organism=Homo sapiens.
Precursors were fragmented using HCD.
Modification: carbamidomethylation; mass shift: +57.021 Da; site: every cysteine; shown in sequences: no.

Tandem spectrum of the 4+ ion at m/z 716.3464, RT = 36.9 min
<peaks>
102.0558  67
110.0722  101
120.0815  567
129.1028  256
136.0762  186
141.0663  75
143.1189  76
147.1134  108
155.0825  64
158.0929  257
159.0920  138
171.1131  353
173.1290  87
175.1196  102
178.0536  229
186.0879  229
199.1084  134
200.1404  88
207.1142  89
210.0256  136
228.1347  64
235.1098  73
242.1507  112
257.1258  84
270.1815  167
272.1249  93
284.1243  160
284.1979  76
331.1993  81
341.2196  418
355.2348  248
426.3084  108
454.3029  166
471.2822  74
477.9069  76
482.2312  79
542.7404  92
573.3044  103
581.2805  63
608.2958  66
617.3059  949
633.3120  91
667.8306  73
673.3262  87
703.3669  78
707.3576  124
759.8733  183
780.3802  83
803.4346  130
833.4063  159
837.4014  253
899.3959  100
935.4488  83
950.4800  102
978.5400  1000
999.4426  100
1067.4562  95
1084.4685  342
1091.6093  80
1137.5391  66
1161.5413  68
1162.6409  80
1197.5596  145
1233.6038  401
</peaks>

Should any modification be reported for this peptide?
No.

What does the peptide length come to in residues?
27 residues.

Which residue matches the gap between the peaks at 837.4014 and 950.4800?
The peaks are 113.0786 apart, matching leucine or isoleucine (L/I) with residue mass 113.0841.

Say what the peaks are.
102.0558 -> immonium E, 110.0722 -> immonium H, 120.0815 -> immonium F, 143.1189 -> internal GI-CO, 155.0825 -> internal PG, 158.0929 -> a2, 171.1131 -> internal GI, 175.1196 -> y1, 186.0879 -> b2, 199.1084 -> internal PT, 207.1142 -> internal FS-CO, 235.1098 -> internal FS, 257.1258 -> b3, 284.1243 -> internal PGE, 477.9069 -> y13^3, 542.7404 -> b11^2, 608.2958 -> y11-H2O^2, 617.3059 -> y11^2, 633.3120 -> y5, 667.8306 -> y12^2, 707.3576 -> y13-H2O^2, 759.8733 -> y14^2, 780.3802 -> y6, 833.4063 -> y15^2, 837.4014 -> y7, 950.4800 -> y8, 1084.4685 -> b11, 1197.5596 -> b12, 1233.6038 -> y11

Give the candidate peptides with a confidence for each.
* NAASTHTTNEGIFSPTPGELGFSSFHR 99%

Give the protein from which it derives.
Basement membrane-specific heparan sulfate proteoglycan core protein (HSPG2, P98160), residues 957 to 983.

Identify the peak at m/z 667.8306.
Assignment for m/z 667.8306: y12^2, i.e. the last 12 residues (TPGELGFSSFHR), charge 2+.

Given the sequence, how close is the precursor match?
Taking 716.3415 as the calculated m/z, the error equals +6.8 ppm.

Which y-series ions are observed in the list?
y1, y5, y6, y7, y8, y11, y12, y13, y14 and y15.